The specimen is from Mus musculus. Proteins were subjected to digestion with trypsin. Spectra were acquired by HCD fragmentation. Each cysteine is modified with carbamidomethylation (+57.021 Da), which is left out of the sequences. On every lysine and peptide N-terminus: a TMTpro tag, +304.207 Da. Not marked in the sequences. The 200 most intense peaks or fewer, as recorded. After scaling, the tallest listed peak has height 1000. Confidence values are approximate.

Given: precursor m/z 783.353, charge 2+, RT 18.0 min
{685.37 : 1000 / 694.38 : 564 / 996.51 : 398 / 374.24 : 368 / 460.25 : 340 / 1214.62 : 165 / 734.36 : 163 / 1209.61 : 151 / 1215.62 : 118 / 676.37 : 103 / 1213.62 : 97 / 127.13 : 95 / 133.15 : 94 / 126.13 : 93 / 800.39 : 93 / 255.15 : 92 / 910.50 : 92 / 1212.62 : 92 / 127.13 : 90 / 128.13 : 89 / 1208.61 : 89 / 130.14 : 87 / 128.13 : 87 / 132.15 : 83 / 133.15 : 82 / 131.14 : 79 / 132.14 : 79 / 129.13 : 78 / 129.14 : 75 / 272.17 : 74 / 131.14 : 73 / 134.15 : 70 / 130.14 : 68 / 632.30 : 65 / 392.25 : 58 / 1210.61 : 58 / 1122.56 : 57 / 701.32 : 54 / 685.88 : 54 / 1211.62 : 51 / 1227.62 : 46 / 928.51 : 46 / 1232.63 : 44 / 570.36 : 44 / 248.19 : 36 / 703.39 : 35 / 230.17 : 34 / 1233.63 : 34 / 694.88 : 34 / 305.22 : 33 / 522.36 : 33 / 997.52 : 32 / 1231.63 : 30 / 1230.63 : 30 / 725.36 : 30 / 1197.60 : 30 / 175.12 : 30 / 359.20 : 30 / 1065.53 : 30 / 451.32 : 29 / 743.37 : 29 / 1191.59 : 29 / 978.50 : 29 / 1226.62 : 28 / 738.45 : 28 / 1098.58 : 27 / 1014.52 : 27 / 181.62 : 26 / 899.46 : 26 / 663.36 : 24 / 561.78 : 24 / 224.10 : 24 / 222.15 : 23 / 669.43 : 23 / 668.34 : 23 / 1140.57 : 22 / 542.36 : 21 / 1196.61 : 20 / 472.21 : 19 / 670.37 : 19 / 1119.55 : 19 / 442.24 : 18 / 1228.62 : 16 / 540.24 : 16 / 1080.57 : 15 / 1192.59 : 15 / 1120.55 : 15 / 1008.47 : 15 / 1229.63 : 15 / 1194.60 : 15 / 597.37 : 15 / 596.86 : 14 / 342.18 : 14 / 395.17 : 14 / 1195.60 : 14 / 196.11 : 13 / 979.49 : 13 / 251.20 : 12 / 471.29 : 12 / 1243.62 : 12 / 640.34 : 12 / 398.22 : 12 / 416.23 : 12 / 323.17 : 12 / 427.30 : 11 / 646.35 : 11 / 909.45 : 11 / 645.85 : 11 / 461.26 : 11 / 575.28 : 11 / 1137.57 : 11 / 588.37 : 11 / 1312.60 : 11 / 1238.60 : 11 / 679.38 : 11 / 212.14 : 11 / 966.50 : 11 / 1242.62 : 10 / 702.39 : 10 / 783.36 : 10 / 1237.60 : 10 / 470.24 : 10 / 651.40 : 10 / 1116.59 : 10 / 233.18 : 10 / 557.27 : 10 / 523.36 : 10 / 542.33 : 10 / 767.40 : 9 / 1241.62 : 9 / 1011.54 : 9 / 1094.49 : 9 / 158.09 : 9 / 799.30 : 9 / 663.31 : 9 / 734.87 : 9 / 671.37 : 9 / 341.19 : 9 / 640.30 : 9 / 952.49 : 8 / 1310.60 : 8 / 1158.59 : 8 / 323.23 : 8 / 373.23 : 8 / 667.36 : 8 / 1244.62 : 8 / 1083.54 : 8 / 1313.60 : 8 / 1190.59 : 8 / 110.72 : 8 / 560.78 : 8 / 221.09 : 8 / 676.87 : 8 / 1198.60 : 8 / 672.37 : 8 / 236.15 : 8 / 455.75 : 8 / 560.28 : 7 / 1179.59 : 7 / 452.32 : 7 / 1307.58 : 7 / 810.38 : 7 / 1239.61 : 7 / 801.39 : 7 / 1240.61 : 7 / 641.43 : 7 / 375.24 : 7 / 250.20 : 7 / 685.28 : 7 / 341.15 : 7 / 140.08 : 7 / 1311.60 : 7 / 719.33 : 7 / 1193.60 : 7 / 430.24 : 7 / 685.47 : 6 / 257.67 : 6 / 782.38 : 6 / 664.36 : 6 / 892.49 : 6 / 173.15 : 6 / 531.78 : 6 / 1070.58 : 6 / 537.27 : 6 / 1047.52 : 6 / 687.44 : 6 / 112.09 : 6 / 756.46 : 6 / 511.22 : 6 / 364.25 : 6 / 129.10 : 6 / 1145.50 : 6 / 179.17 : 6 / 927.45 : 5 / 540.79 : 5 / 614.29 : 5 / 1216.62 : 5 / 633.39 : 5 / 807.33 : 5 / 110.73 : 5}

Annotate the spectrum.
* 175.12 = y1
* 272.17 = y2
* 359.20 = y3
* 460.25 = y4
* 575.28 = y5
* 632.30 = y6
* 799.30 = y7
* 1094.49 = y10
* 472.21 = b1
* 668.34 = b3
* 767.40 = b4
* 158.09 = y1-NH3
* 255.15 = y2-NH3
* 341.19 = y3-H2O
* 342.18 = y3-NH3
* 442.24 = y4-H2O
* 557.27 = y5-H2O
* 614.29 = y6-H2O
* 701.32 = y7-H3PO4
* 800.39 = y8-H3PO4
* 899.46 = y9-H3PO4
* 996.51 = y10-H3PO4
* 471.29 = b2-H3PO4
* 570.36 = b3-H3PO4
* 669.43 = b4-H3PO4
* 1008.47 = b7-H3PO4
* 640.34 = a3
* 734.36 = prec-H3PO4++
* 112.09 = R-NH3 immonium
* 305.22 = whole tag
* 126.13 = reporter ion
* 127.13 = reporter ion
* 127.13 = reporter ion
* 128.13 = reporter ion
* 128.13 = reporter ion
* 129.13 = reporter ion
* 129.14 = reporter ion
* 130.14 = reporter ion
* 130.14 = reporter ion
* 131.14 = reporter ion
* 131.14 = reporter ion
* 132.14 = reporter ion
* 132.15 = reporter ion
* 133.15 = reporter ion
* 133.15 = reporter ion
* 134.15 = reporter ion
* 461.26 = y4 iso1
* 734.87 = prec-H3PO4++ iso1
* 801.39 = y8-H3PO4 iso1
* 997.52 = y10-H3PO4 iso1

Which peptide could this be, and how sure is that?
* S[Phospho]PVVS[Phospho]GDTSPR [firm, 99%]

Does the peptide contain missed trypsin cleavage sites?
None were missed.

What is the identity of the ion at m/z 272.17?
You are looking at y2 at m/z 272.17, which corresponds to the last 2 residues (PR), charge 1+.

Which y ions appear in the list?
y1, y2, y3, y4, y5, y6, y7 and y10.

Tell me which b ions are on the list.
b1, b3 and b4.